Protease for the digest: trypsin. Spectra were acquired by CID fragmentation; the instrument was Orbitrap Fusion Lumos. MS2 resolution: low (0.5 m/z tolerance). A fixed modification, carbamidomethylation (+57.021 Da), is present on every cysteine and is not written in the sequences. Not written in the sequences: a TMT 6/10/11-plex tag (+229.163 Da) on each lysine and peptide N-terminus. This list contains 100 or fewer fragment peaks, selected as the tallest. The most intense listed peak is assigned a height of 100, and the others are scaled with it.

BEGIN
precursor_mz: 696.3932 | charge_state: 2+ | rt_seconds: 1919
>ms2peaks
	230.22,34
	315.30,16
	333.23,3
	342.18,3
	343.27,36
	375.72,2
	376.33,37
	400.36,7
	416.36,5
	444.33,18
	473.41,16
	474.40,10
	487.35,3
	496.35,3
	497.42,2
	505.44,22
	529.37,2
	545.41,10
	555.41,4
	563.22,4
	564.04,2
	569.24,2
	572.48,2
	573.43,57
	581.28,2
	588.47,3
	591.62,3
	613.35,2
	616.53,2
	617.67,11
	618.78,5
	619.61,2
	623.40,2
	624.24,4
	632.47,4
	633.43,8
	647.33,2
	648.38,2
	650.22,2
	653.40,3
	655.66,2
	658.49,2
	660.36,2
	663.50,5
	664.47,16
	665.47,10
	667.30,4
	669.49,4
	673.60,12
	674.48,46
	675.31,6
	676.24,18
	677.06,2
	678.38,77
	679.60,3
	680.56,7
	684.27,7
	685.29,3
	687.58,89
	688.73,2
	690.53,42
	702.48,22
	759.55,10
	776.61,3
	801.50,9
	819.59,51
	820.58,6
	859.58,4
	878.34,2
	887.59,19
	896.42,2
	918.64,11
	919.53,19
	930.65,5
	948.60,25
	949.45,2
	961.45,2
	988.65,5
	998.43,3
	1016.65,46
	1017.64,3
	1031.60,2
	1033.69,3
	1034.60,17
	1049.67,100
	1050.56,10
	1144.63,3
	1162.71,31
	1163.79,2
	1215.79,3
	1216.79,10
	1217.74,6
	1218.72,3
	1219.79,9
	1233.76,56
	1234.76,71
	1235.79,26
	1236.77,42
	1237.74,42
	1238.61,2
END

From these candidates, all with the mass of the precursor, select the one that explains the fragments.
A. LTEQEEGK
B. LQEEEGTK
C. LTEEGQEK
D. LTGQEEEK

C, that is, LTEEGQEK. Matched b and y ions stand at 9 for A, 5 for B, 15 for C and 9 for D.

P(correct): 99%
Peak assignments:
376.33 y1 +K
505.44 y2 +E
633.43 y3 +Q
690.53 y4 +G
819.59 y5 +E
948.60 y6 +E
1049.67 y7 +T
343.27 b1 +L
444.33 b2 +T
573.43 b3 +E
702.48 b4 +E
759.55 b5 +G
887.59 b6 +Q
1016.65 b7 +E
487.35 y2-H2O
616.53 y3-NH3
801.50 y5-H2O
930.65 y6-H2O
1031.60 y7-H2O
555.41 b3-H2O
315.30 a1
416.36 a2
545.41 a3
859.58 a6
988.65 a7
687.58 precursor-H2O++
820.58 y5 isotope
949.45 y6 isotope
1017.64 b7 isotope
1050.56 y7 isotope